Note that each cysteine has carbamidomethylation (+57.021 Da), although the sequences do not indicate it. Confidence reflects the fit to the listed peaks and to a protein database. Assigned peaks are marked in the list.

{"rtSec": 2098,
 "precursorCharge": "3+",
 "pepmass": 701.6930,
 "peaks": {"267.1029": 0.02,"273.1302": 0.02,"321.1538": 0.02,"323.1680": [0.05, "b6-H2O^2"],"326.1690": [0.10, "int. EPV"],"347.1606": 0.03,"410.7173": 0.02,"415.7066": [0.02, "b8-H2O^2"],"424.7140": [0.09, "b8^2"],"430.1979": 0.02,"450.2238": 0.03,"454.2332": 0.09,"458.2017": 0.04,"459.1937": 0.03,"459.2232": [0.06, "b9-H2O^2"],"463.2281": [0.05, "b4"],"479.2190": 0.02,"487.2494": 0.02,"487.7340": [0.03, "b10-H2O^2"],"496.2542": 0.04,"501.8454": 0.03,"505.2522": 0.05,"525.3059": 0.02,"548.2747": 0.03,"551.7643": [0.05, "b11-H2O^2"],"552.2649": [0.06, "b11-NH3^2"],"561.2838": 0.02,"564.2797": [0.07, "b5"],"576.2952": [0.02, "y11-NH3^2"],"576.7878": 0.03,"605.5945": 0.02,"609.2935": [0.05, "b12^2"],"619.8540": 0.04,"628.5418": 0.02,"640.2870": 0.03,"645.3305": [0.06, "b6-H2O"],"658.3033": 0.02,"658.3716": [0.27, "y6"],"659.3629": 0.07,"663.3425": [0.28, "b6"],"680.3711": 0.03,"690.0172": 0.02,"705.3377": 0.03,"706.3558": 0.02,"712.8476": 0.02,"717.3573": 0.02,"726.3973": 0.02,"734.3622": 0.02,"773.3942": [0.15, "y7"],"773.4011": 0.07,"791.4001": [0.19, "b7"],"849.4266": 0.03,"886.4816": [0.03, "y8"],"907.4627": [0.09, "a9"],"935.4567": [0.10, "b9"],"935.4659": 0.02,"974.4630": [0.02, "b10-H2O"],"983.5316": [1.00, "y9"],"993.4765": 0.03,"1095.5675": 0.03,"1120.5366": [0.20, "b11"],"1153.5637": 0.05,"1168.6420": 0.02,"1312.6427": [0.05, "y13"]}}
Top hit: HEPVTVQGSGQPLDPLMAAR - almost certain
PTMs: none
Elemental formula: C90H147N27O29S
Calculated mass: 2102.0579 Da
Matched intensity: 71%
Cleavages seen: 10 of 19
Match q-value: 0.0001
Precursor neutral mass: 2102.057 Da
Residues whose order the peaks leave open: H1-V4, G10-Q11, P15-R20

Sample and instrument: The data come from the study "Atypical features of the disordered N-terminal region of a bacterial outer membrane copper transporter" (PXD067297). The material is from Caulobacter vibrioides NA1000. Sample details: strain: NA1000; medium: PYE. Proteins were proteolysed with trypsin. Mass spectrometer used: timsTOF Pro.